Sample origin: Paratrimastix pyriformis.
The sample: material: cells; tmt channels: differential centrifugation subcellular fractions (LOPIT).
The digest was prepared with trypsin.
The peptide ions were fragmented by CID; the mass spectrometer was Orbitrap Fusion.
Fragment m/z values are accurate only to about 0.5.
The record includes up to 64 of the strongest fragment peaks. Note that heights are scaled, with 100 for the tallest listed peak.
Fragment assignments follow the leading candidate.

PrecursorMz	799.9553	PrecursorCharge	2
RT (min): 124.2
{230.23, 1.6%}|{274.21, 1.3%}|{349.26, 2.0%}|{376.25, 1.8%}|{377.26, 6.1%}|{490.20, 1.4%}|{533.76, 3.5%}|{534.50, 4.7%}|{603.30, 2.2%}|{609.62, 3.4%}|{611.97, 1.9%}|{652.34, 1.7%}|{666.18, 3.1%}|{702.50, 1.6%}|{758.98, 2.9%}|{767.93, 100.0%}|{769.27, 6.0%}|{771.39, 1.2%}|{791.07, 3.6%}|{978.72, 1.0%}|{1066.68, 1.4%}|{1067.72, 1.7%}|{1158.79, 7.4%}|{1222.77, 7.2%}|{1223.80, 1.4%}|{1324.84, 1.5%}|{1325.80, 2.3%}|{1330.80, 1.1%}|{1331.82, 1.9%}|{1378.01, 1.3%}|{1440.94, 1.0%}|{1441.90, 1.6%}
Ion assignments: a1 (349.26); y1 (376.25); b1 (377.26); parent-H2O++ (791.07); y8 (1222.77)
Match: (tmt)-FPM(ox)FEVLNK(tmt) [99%]
Calculated monoisotopic mass: 1597.8944 Da
Precursor error: +1.0 ppm
Intensity explained: 11%
Bond coverage: 2 of 8
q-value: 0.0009
Protein match: Membrane carrier 4 (PAPYR_9238, M4QWA2)
Order not shown by the fragments: P2-N8